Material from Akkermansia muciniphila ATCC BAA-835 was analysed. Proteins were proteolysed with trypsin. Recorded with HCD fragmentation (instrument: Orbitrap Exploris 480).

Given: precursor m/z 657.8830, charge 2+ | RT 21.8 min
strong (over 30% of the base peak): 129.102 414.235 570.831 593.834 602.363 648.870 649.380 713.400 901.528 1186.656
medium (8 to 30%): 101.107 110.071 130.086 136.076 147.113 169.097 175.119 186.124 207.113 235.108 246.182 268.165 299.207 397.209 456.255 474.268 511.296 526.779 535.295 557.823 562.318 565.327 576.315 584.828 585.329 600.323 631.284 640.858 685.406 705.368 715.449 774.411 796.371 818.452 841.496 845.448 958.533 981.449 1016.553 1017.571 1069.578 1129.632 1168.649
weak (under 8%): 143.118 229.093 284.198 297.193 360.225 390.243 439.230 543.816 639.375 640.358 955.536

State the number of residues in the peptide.
Length: 11 residues.

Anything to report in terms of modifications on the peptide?
Modifications to report: none.

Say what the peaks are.
  147.113 y1 +K
  246.182 y2 +V
  360.225 y3 +N
  474.268 y4 +N
  602.363 y5 +K
  715.449 y6 +I
  901.528 y7 +W
  1016.553 y8 +D
  1129.632 y9 +L
  565.327 y9 2+
  1186.656 y10 +G
  593.834 y10 2+
  186.124 b2 +KG
  299.207 b3 +L
  414.235 b4 +D
  713.400 b6 +WI
  841.496 b7 +K
  955.536 b8 +N
  1069.578 b9 +N
  535.295 b9 2+
  1168.649 b10 +V
  584.828 b10 2+
  129.102 y1-H2O
  130.086 y1-NH3
  456.255 y4-H2O
  169.097 b2-NH3
  397.209 b4-NH3
  526.779 b9-NH3 2+
  576.315 b10-NH3 2+
  101.107 a1
  685.406 a6
  648.870 p-H2O 2+
  229.093 int(NN)
  585.329 b10 2+ isotope

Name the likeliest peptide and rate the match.
KGLDWIKNNVK, secure, 99%

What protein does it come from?
Terpene cyclase/mutase family protein (Amuc_1123, B2UR64), residues 389 to 399.

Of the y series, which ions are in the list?
y1, y2, y3, y4, y5, y6, y7, y8, y9 and y10.